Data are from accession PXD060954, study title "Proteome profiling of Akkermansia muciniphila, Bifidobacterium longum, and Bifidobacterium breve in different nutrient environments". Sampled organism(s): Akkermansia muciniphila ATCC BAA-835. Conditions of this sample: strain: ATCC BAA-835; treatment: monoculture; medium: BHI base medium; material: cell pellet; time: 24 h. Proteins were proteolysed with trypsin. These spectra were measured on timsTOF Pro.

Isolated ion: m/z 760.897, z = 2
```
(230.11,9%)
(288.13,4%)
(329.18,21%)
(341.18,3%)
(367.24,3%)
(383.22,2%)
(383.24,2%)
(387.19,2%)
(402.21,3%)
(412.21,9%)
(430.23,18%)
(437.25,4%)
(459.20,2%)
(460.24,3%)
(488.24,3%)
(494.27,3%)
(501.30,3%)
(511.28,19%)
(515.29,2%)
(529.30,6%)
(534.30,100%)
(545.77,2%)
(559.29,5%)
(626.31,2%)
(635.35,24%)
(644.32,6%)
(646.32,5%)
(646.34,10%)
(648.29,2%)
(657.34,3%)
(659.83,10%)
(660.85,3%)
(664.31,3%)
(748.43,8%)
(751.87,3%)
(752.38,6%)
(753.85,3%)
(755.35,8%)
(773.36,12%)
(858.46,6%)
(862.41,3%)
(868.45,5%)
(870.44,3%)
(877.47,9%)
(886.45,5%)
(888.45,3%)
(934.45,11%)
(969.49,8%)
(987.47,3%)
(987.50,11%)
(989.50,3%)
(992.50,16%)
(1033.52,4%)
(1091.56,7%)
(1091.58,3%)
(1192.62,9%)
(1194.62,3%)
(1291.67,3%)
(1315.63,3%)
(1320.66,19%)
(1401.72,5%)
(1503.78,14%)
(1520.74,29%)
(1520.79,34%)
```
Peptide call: TQVTVDEITPPHAL, probability 0.99
PTMs: none
Formula: C67H109N17O23
Bond coverage: 10 of 13
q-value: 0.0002
From protein: Uncharacterized protein (Amuc_1127, B2UR68)
Termini: one end was not made by the enzyme
Labelled peaks: 230.11 b2 | 329.18 b3 | 412.21 b4-H2O | 430.23 b4 | 437.25 y4 | 501.30 a5 | 511.28 b5-H2O | 529.30 b5 | 534.30 y5 | 626.31 b6-H2O | 635.35 y6 | 644.32 b6 | 646.34 y12^2+ | 659.83 b12^2+ | 748.43 y7 | 752.38 p-NH3^2+ | 755.35 b7-H2O | 773.36 b7 | 858.46 a8 | 868.45 b8-H2O | 877.47 y8 | 886.45 b8 | 969.49 b9-H2O | 987.50 b9 | 992.50 y9 | 1091.58 y10 | 1192.62 y11 | 1291.67 y12 | 1401.72 y13-H2O | 1520.79 p